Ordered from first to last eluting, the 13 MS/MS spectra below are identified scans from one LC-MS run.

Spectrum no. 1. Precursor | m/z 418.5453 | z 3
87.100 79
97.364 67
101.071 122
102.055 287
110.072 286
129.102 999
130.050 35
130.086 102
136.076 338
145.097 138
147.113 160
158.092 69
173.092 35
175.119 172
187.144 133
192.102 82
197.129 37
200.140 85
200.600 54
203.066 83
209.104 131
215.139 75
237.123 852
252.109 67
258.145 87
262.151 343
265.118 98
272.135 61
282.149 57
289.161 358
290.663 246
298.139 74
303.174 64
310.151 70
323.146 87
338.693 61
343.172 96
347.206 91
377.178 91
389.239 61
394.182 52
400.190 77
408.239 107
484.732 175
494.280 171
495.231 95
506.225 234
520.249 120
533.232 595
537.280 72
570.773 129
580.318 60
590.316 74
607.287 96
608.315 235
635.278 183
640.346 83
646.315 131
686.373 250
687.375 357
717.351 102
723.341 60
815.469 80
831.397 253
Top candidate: LTAHNALDEGGR
Conf.: firm, 99%
Elemental formula: C51H84N18O19; Theoretical neutral mass: 1252.6160 Da; From protein: C4-dicarboxylate transport sensor protein DctB (Pden_2963, A1B6A3); Neutral mass: 1252.614 Da; Stretches of unproven order: D8-E9
Identified fragments:
533.23,y5
289.16,y3
102.06,immonium E
110.07,immonium H
831.40,y8
608.32,b6
484.73,y9^2
175.12,y1
187.14,a2
646.32,y6
570.77,y11^2
520.25,y10^2
717.35,y7
323.15,int. AHN
400.19,y4-H2O
215.14,b2
537.28,b5
310.15,int. TAH
158.09,y1-NH3
272.14,y3-NH3
580.32,a6
200.60,y4-H2O^2
394.18,int. AHNA
197.13,b2-H2O

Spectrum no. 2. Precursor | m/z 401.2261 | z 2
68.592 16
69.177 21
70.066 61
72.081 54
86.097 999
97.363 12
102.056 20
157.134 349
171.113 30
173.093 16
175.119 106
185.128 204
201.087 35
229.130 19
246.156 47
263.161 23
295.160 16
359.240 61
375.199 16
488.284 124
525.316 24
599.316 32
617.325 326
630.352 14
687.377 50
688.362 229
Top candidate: LAEELAR
Conf.: good, 85%
Other possibilities: IAEIEAR - speculative, 15%
Elemental formula: C34H60N10O12; Theoretical neutral mass: 800.4392 Da; Neutral mass: 800.438 Da; Stretches of unproven order: none
Identified fragments, assuming the first:
86.10,immonium L/I
157.13,a2
617.33,y5
688.36,y6
185.13,b2
488.28,y4
175.12,y1
359.24,y3
246.16,y2
201.09,int. AE
599.32,y5-H2O
102.06,immonium E
229.13,y2-NH3
173.09,int. AE-CO

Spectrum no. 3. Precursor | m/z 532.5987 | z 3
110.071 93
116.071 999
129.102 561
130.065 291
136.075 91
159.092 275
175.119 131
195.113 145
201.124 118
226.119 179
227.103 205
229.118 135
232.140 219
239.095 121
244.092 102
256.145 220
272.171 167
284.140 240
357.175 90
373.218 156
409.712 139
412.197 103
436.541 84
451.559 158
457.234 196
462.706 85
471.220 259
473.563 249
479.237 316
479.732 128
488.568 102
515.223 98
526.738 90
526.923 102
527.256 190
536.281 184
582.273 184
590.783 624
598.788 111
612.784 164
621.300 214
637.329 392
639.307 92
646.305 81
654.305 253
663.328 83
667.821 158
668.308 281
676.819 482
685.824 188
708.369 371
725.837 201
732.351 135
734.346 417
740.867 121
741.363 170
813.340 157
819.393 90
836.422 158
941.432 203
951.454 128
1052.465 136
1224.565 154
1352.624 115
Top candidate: KPAEDREDKPWQP
Conf.: good, 90%
Elemental formula: C70H106N20O23; Theoretical neutral mass: 1594.7740 Da; From protein: GTPase Obg (obg, A1B9C8); Neutral mass: 1594.774 Da; Stretches of unproven order: A3-D8, P10-Q12
Identified fragments:
116.07,y1
676.82,y11-H2O^2
734.35,y12^2
159.09,immonium W
471.22,b8^2
227.10,y2-NH3
941.43,b8
725.84,y12-NH3^2
527.26,y4
685.82,y11^2
226.12,y2-H2O
741.36,b12^2 isotope
667.82,b11-H2O^2
732.35,b12-NH3^2
740.87,b12^2
1352.62,y11-H2O
412.20,y3-H2O
526.92,precursor-NH3^3
462.71,b8-NH3^2

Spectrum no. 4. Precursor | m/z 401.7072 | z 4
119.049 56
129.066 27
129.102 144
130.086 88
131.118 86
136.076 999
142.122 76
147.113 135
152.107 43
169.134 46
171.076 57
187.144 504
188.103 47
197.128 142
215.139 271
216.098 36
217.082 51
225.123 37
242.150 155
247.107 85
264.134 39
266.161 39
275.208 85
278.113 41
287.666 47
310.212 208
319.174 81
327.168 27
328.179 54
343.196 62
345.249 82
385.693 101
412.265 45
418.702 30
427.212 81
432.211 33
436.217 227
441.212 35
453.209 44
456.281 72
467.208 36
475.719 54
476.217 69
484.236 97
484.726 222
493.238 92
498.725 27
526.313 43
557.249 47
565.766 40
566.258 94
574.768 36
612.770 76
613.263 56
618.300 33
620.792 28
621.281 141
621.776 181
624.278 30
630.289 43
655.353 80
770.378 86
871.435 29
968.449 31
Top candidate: LTLQYNTDENHKK
Conf.: firm, 99%
Elemental formula: C69H110N20O24; Theoretical neutral mass: 1602.8002 Da; Neutral mass: 1602.800 Da; Stretches of unproven order: L1-T2, L3-Q4
Identified fragments:
136.08,immonium Y
187.14,a2
215.14,b2
436.22,y7^2
484.73,y8-NH3^2
310.21,b3-H2O
242.15,int. LQ
129.10,y1-H2O
197.13,b2-H2O
147.11,y1
385.69,y6^2
484.24,y8-H2O^2
566.26,y9-NH3^2
493.24,y8^2
130.09,y1-NH3
770.38,y6
275.21,y2
427.21,y7-H2O^2
319.17,y5-H2O^2
655.35,y5
456.28,b4
343.20,int. TLQ
328.18,y5^2
217.08,int. TD
188.10,int. NT-CO
412.27,y3
526.31,y4
630.29,y10-NH3^2
278.11,int. YN
565.77,y9-H2O^2
266.16,int. HK
216.10,int. NT
574.77,y9^2
968.45,y8-NH3

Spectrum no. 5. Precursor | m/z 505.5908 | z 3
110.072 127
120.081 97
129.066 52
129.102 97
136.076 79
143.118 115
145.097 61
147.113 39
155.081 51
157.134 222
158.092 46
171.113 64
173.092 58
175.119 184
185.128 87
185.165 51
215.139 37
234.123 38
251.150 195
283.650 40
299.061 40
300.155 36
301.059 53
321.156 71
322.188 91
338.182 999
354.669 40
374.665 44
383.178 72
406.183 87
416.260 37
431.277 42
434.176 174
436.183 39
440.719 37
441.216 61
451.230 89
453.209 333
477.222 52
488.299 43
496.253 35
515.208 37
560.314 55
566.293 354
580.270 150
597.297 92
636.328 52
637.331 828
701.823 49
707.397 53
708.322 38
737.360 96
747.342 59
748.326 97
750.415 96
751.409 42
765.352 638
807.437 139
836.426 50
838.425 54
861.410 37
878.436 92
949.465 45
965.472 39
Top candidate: LHAEEQGLAIDYR
Conf.: firm, 99%
Elemental formula: C66H103N19O22; Theoretical neutral mass: 1513.7525 Da; From protein: Ubiquinone biosynthesis O-methyltransferase (ubiG, A1B582); Neutral mass: 1513.751 Da; Stretches of unproven order: L1-H2
Identified fragments:
338.18,y2
637.33,y5
765.35,b7
566.29,y4
453.21,y3
157.13,int. LA-CO
251.15,b2
175.12,y1
580.27,b5
807.44,y7
110.07,immonium H
143.12,int. GL-CO
748.33,b7-NH3
750.42,y6
737.36,a7
597.30,y10^2
878.44,b8
322.19,b3
451.23,b4
185.13,int. LA
136.08,immonium Y
383.18,b7^2
321.16,y2-NH3
171.11,int. GL
747.34,b7-H2O
158.09,y1-NH3
949.47,b9
374.67,b7-NH3^2
283.65,y4^2
354.67,b6^2
436.18,y3-NH3
861.41,b8-NH3
300.16,int. AID

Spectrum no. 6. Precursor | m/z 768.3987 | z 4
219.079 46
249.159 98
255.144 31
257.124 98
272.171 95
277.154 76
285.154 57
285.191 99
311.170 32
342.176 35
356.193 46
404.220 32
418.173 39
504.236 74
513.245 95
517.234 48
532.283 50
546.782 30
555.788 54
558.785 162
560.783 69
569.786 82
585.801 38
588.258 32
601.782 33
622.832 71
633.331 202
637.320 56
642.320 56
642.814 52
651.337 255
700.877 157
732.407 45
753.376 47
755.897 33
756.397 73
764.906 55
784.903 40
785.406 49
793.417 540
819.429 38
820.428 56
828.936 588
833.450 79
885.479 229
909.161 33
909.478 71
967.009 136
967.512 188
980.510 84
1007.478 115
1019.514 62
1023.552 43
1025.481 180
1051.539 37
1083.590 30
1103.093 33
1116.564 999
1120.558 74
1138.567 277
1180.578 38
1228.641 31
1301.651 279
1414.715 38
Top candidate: MSQAVVHNGTIYLAGQVGKPGETVTQQTR
Conf.: firm, 99%
Elemental formula: C131H216N40O43S; Theoretical neutral mass: 3069.5666 Da; From protein: Endoribonuclease L-PSP (Pden_3910, A1B8Y2); Neutral mass: 3069.566 Da; Stretches of unproven order: Q3-A4, V5-H7, N8-T10, G21-E22, T23-V24, Q26-R29
Identified fragments:
1116.56,y10
828.94,y16^2
793.42,y15^2
1138.57,b11
651.34,y12^2
885.48,y17^2
633.33,y5
967.51,y18^2 isotope
1025.48,b10
558.79,y10^2
700.88,y13^2
967.01,y18^2
1007.48,b10-H2O
285.19,int. VGK
249.16,int. IY-CO
257.12,int. QQ
513.25,b10^2
980.51,y28^3
569.79,b11^2
833.45,y7
277.15,int. IY
504.24,b10-H2O^2
1120.56,b11-H2O
756.40,y14-NH3^2
622.83,y11^2
560.78,b11-H2O^2
1019.51,y9
285.15,int. GQV
820.43,y16-NH3^2
764.91,y14^2
532.28,y4
785.41,y15-NH3^2 isotope
753.38,b7
219.08,b2
356.19,int. AGQV
1023.55,y19^2
784.90,y15-NH3^2
418.17,b4
1414.72,b13
342.18,int. GQVG
755.90,y14-H2O^2

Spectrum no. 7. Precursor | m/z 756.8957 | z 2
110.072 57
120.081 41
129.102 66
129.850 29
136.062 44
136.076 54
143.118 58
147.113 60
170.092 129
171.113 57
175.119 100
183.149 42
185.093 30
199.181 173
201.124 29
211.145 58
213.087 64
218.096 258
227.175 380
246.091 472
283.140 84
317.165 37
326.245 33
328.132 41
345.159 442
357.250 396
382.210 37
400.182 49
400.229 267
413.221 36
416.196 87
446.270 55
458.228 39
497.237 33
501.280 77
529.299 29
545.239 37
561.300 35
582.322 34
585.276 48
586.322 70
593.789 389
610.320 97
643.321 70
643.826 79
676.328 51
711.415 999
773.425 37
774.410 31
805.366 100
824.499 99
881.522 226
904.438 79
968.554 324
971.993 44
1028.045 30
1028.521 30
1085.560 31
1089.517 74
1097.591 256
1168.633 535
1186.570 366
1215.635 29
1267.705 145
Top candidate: NMVAESGLPITPAGR
Conf.: firm, 99%
Elemental formula: C64H109N19O21S; Theoretical neutral mass: 1511.7766 Da; From protein: aldehyde dehydrogenase (NAD(+)) (Pden_3260, A1B745); Neutral mass: 1511.777 Da; Stretches of unproven order: N1-M2, P9-I10, P12-G14
Identified fragments:
711.42,y7
1168.63,y12
246.09,b2
345.16,b3
968.55,y10
400.23,y4
218.10,a2
1097.59,y11
881.52,y9
1267.71,y13
175.12,y1
824.50,y8
416.20,b4
501.28,y5
211.15,int. LP
143.12,int. VA-CO
171.11,int. VA
183.15,int. LP-CO
328.13,b3-NH3
317.17,a3
545.24,b5

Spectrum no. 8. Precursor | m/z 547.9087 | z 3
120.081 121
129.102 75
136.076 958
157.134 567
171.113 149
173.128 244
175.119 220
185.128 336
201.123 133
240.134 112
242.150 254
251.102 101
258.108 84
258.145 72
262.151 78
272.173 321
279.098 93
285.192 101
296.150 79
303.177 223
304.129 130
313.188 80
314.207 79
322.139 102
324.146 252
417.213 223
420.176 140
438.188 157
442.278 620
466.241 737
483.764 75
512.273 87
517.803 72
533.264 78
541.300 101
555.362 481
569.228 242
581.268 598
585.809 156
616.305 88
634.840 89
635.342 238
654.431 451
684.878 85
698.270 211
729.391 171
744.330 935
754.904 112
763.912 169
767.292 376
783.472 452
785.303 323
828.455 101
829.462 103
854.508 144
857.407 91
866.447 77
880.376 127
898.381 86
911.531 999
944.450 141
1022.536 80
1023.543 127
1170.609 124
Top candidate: HWNMESIYDYGAR
Conf.: firm, 99%
Elemental formula: C73H100N20O22S; Theoretical neutral mass: 1640.7042 Da; From protein: Chitooligosaccharide deacetylase (Pden_3795, A1B8L7); Neutral mass: 1640.704 Da; Stretches of unproven order: H1-W2, G11-A12
Identified fragments:
136.08,immonium Y
744.33,y6
466.24,y4
581.27,y5
767.29,b6-H2O
785.30,b6
324.15,b2
173.13,int. SI-CO
569.23,b4
303.18,y3
175.12,y1
698.27,b5
438.19,b3
944.45,y8
420.18,b3-H2O
201.12,int. SI
880.38,b7-H2O
251.10,int. YD-CO
279.10,int. YD
857.41,y7
898.38,b7
296.15,a2
Looks chimeric with: IGTVVFGHVLNTEPR/3 at m/z 546.97, with b2 171.11, y2 272.17, y5 616.31, y6 729.39, y7 828.46, y9 1022.54

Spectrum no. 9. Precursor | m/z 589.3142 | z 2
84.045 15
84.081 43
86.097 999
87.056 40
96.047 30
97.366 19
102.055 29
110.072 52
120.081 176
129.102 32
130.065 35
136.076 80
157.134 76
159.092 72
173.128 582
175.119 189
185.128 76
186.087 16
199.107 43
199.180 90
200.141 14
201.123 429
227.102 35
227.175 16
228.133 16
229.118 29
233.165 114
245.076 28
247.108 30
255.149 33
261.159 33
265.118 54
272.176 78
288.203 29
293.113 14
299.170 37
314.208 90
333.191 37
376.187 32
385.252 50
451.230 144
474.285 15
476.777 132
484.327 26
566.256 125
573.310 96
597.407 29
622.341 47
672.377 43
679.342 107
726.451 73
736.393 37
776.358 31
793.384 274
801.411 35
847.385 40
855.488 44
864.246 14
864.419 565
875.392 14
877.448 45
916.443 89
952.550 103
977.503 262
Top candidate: SLIANLDFER
Conf.: firm, 99%
Elemental formula: C52H84N14O17; Theoretical neutral mass: 1176.6139 Da; From protein: CDP-glycerol:poly(Glycerophosphate) glycerophosphotransferase (Pden_5027, A1BC43); Neutral mass: 1176.614 Da; Stretches of unproven order: S1-L2, F8-E9
Identified fragments:
86.10,immonium L/I
173.13,a2
864.42,y7
201.12,b2
793.38,y6
977.50,y8
175.12,y1
120.08,immonium F
451.23,y3
566.26,y4
679.34,y5
199.18,int. LI-CO
314.21,b3
185.13,int. IA
157.13,int. IA-CO
87.06,immonium N
299.17,int. IAN
376.19,int. LDF
776.36,y6-NH3
229.12,int. LD
102.06,immonium E
228.13,int. NL
186.09,int. AN
227.18,int. LI
84.05,immonium E-H2O
200.14,int. NL-CO

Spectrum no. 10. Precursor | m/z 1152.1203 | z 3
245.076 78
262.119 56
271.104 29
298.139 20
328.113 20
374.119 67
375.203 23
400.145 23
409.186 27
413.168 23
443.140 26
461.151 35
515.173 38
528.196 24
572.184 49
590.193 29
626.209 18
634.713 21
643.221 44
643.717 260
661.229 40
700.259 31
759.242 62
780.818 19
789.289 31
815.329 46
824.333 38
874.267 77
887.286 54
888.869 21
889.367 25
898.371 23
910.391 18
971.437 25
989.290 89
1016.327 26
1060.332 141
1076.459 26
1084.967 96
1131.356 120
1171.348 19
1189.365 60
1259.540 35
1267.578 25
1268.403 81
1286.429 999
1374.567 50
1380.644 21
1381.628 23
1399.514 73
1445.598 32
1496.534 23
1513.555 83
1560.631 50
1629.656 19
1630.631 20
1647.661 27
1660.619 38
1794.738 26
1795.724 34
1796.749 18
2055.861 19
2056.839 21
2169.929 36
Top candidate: DEESEAQNDKLDADSFFNLPEADDDEDEDH
Conf.: firm, 99%
Elemental formula: C141H200N36O66; Theoretical neutral mass: 3453.3400 Da; From protein: DUF1013 domain-containing protein (Pden_2258, A1B4A6); Neutral mass: 3453.339 Da; Stretches of unproven order: D1-E2, N8-L11, D25-E26, D29-H30
Identified fragments:
1286.43,y11
643.72,y11^2
1060.33,y9
1084.97,b19^2
989.29,y8
1513.56,y13
245.08,b2
874.27,y7
1399.51,y12
374.12,b3
759.24,y6
1189.37,y10
262.12,int. FN
1560.63,b14
1374.57,b12
572.18,b5-H2O
815.33,b15-H2O^2
643.22,b6-H2O
661.23,b6
515.17,y4
824.33,b15^2
1660.62,y14
1259.54,b11
461.15,b4
1445.60,b13
789.29,b7
700.26,y12^2
590.19,b5
271.10,y2
409.19,int. FFN
1647.66,b15
1076.46,b19-NH3^2
443.14,b4-H2O
1794.74,b16
889.37,b16-H2O^2 isotope
528.20,int. PEADD
375.20,int. FNL
413.17,int. PEAD
400.15,y3
1496.53,y13-NH3
634.71,y11-H2O^2
888.87,b16-H2O^2
298.14,int. PEA
1630.63,b15-NH3
780.82,b14^2
1629.66,b15-H2O
626.21,y5-H2O

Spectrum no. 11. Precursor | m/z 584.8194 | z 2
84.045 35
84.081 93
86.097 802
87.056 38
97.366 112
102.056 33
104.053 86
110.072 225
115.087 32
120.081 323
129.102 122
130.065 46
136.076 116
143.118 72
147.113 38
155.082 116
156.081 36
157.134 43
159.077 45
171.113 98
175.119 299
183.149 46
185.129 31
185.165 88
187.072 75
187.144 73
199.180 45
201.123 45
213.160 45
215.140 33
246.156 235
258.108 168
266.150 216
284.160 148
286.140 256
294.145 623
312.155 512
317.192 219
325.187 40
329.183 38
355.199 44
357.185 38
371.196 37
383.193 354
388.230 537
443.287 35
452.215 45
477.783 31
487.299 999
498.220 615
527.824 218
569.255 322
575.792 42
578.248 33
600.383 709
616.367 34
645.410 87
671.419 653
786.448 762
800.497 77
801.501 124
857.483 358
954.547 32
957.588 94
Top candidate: [Gln->pyro-Glu]-QTVADAIVAAAR
Conf.: firm, 99%
Elemental formula: C50H85N15O17; Theoretical neutral mass: 1167.6248 Da; From protein: Pyruvate kinase (Pden_2276, A1B4C4); Neutral mass: 1167.624 Da; Stretches of unproven order: Q1-V3
Identified fragments:
487.30,y5
86.10,immonium L/I
786.45,y8
600.38,y6
671.42,y7
294.15,b3-H2O
498.22,b5
388.23,y4
312.16,b3
857.48,y9
383.19,b4
569.26,b6
175.12,y1
286.14,int. VAD
246.16,y2
317.19,y3
258.11,int. ADA
284.16,a3
171.11,int. VA
185.17,int. IV-CO
187.07,int. AD
143.12,int. VA-CO
159.08,int. AD-CO
201.12,int. TV
213.16,int. IV
355.20,a4
157.13,int. AI-CO
84.05,a1
185.13,int. AI

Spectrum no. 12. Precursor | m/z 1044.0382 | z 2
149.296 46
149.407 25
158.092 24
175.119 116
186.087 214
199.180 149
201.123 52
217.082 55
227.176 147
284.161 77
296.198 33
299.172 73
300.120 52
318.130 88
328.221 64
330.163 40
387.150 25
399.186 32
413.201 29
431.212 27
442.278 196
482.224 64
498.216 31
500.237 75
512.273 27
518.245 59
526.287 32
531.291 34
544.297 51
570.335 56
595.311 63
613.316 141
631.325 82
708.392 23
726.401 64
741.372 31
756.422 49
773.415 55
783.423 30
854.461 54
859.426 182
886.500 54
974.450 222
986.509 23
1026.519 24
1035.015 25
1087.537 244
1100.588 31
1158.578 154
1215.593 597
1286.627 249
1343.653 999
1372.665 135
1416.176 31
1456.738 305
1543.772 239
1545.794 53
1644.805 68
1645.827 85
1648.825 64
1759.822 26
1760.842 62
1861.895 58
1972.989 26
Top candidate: LLTDTSLGAGALDCWQGPLR
Conf.: good, 90%
From protein: PD-(D/E)XK motif protein (Pden_2089, A1B3T7); Neutral mass: 2086.062 Da
Identified fragments:
1343.65,y13
1215.59,y11
1456.74,y14
1286.63,y12
1087.54,y9
1543.77,y15
974.45,y8
186.09,int. QG
442.28,y4
859.43,y7
1158.58,y10
199.18,a2
227.18,b2
613.32,b6-H2O
175.12,y1
318.13,int. TDT
631.33,b6
299.17,int. LGAG
1644.81,y16
726.40,b7-H2O
328.22,b3
570.34,y5
217.08,int. TD
854.46,b9-H2O
201.12,int. SL
300.12,int. TDT-H2O
544.30,b5
756.42,y6
330.16,int. LTD
526.29,b5-H2O
783.42,b8-H2O
431.21,int. LTDT
1759.82,y17
1035.02,precursor-H2O^2
158.09,y1-NH3

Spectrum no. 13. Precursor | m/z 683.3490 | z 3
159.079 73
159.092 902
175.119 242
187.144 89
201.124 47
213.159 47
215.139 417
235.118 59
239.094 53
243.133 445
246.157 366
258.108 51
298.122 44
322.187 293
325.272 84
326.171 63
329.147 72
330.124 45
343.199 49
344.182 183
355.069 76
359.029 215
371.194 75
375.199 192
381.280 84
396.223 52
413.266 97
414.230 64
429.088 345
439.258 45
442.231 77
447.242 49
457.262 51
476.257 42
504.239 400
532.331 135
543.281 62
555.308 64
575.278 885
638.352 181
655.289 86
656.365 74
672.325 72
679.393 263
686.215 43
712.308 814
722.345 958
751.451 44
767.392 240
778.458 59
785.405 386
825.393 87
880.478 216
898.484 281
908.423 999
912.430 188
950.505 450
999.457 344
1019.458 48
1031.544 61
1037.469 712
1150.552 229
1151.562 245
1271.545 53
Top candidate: IETLAGAEIIEWFAEEAR
Conf.: firm, 99%
Elemental formula: C93H142N22O30; Theoretical neutral mass: 2047.0262 Da; From protein: Succinate semialdehyde dehydrogenase (Pden_4416, A1BAD6); Neutral mass: 2047.025 Da; Stretches of unproven order: I1-E2, A5-A7
Identified fragments:
908.42,y7
722.35,y6
159.09,immonium W
575.28,y5
1037.47,y8
243.13,b2
215.14,a2
504.24,y4
785.41,b8
246.16,y2
898.48,b9
1151.56,y9 isotope
175.12,y1
767.39,b8-H2O
1150.55,y9
880.48,b9-H2O
375.20,y3
344.18,b3
638.35,b7-H2O
371.19,int. GAEI
656.37,b7
329.15,int. AGAE
326.17,b3-H2O
457.26,b4
258.11,int. GAE
343.20,int. TLAG
1019.46,y8-H2O
439.26,b4-H2O
Looks chimeric with: HPALLFVDGVSSIGSMDFR/3 at m/z 683.35, with b2 235.12, y2 322.19, y5 655.29, b6 679.39, y6 712.31, b7 778.46, y7 825.39, y8 912.43, b9 950.51, y9 999.46

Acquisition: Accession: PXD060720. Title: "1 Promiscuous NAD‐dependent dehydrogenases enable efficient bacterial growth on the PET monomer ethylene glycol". Organism of origin: Paracoccus denitrificans SD1. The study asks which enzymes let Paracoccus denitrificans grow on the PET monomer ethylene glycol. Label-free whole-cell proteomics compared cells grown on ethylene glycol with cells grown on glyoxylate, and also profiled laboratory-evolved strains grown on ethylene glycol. Conditions of this sample: material: cells. Cleaved with trypsin. Instrument: Orbitrap Exploris 480 (fragmentation by HCD).